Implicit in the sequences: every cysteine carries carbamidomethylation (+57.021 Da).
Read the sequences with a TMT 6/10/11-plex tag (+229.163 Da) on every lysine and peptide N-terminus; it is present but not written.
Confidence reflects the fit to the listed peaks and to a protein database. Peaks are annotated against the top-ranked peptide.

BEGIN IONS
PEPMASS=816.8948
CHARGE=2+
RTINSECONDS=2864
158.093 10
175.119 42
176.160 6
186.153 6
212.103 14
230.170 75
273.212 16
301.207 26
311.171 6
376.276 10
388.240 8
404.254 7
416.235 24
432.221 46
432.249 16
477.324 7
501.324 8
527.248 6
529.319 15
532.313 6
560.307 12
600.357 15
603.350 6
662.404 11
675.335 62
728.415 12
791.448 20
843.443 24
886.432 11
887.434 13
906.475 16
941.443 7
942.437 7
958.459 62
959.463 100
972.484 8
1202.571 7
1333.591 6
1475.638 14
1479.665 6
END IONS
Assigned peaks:
  175.119 y(1)
  432.221 y(3)
  958.459 y(8)
  301.207 b(1)
  432.249 b(2)
  560.307 b(3)
  675.335 b(4)
  886.432 b(6)
  158.093 y(1)-NH3
  273.212 a(1)
  404.254 a(2)
  532.313 a(3)
  212.103 internal PN
  311.171 internal PNV
  527.248 internal PNVTD
  230.170 intact tag
Putative peptide: AMQDPNVTDQER, high
Modifications: only the fixed ones | Molecular formula: C63[13C]4H110N19[15N]O25S | Theoretical neutral mass: 1631.7776 Da | Precursor error: -1.6 ppm | Intensity explained: 54% | Bond coverage: 7 of 11 | Precursor neutral mass: 1631.775 Da

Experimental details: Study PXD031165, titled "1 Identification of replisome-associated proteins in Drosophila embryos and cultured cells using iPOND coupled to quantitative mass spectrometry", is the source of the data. Species sampled: Drosophila melanogaster. iPOND (isolation of proteins on nascent DNA) coupled to TMT quantitative proteomics was used to identify replication fork-associated proteins in post-MZT Drosophila embryos and cultured S2 cells. EdU pulse-labelled samples were compared with thymidine chase controls across biological replicates multiplexed in one TMT experiment per system. Sample details: extract: iPOND streptavidin pull-down of EdU-labelled nascent chromatin; multiplexed conditions: EdU pulse and thymidine chase replicates. The protein sample was treated with trypsin for digestion. These are HCD spectra.